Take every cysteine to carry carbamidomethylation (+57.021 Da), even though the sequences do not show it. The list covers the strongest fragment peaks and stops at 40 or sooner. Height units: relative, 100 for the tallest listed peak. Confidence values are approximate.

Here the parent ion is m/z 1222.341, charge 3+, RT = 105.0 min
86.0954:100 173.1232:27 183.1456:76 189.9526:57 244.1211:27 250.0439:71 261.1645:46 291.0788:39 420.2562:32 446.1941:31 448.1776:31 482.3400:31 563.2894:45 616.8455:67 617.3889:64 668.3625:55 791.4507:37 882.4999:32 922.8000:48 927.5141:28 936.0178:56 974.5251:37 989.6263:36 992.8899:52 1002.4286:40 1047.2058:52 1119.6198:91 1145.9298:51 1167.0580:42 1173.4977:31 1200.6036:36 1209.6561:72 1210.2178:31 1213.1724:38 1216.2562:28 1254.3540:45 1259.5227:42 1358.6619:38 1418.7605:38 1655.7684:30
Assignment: IVLAAYGVEHEELVSIAEPLLADLPAVPRPEEPK [tentative]
Neutral mass: 3664.001 Da
Identified fragments:
* 1119.6198 = y10
* 616.8455 = y11++
* 1418.7605 = y13
* 936.0178 = y17++
* 927.5141 = y17-NH3++
* 86.0954 = Imm-L/I

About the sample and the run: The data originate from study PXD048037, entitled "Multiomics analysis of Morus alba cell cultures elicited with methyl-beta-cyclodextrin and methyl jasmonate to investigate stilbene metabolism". Sample origin: Morus alba. Morus alba cell suspension cultures were elicited with methyl-beta-cyclodextrin plus methyl jasmonate to study stilbene biosynthesis. Elicited and control cultures were sampled over a time course, and label-free proteomics was run at 24, 48 and 72 hours alongside RNA-seq used to reannotate the genome. Recorded for this sample: material: suspension culture cells; extract: total protein, phenol extraction, tryptic digest. The proteins had been digested by trypsin. Instrument used: 6550 iFunnel Q-TOF LC/MS. Fragmentation used: CID.